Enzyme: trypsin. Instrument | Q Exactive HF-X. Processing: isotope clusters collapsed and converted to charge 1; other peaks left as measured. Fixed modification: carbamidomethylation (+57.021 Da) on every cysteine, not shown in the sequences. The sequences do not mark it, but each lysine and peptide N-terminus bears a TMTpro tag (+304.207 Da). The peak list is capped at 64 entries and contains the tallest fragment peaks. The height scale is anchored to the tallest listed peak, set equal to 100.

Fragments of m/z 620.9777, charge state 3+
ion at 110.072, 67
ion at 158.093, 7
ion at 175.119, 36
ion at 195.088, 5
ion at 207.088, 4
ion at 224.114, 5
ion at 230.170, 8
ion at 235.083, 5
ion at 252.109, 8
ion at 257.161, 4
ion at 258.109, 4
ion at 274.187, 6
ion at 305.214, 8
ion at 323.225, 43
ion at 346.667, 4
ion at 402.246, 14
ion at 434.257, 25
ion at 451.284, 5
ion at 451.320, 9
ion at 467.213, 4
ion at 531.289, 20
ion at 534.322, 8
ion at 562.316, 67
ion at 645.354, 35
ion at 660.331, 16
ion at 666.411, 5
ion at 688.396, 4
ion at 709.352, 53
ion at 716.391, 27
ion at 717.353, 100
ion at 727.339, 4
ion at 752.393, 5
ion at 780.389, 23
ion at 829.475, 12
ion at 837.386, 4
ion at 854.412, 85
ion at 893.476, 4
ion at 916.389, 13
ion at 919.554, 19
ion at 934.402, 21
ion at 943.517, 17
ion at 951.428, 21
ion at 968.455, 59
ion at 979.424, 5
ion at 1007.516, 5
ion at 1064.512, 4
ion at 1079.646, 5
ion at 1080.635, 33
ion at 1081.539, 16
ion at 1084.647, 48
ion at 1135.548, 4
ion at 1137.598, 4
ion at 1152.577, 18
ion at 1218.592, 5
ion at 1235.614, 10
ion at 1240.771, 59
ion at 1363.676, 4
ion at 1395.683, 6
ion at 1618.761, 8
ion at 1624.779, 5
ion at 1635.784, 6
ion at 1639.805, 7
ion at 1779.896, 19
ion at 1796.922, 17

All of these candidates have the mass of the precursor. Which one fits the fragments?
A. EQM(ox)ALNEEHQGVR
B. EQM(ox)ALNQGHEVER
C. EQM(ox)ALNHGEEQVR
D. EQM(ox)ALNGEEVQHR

Select C (EQM(ox)ALNHGEEQVR). The number of matched b and y ions is 12 for A, 11 for B, 16 for C and 11 for D.

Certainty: secure
Peak identities: 717.353 is y6, 854.412 is y7, 110.072 is Imm-H, 562.316 is b2, 968.455 is y8, 709.352 is b3, 175.119 is y1, 645.354 is b3-CH4SO, 716.391 is b4-CH4SO, 434.257 is b1, 780.389 is b4, 951.428 is y8-NH3, 531.289 is y4, 1152.577 is y10, 943.517 is b6-CH4SO, 1081.539 is y9, 660.331 is y5, 402.246 is y3, 829.475 is b5-CH4SO, 1235.614 is y11-CH4SO, 252.109 is internal NH, 305.214 is whole tag, 534.322 is a2, 158.093 is y1-NH3, 1395.683 is b10-CH4SO, 274.187 is y2, 1007.516 is b6, 752.393 is a4, 195.088 is internal HG, 224.114 is internal NH-CO, 257.161 is y2-NH3, 1135.548 is y10-NH3, 837.386 is y7-NH3, 1363.676 is y12-CH4SO, 1064.512 is y9-NH3, 893.476 is b5, 258.109 is internal EQ, 1137.598 is b8-CH4SO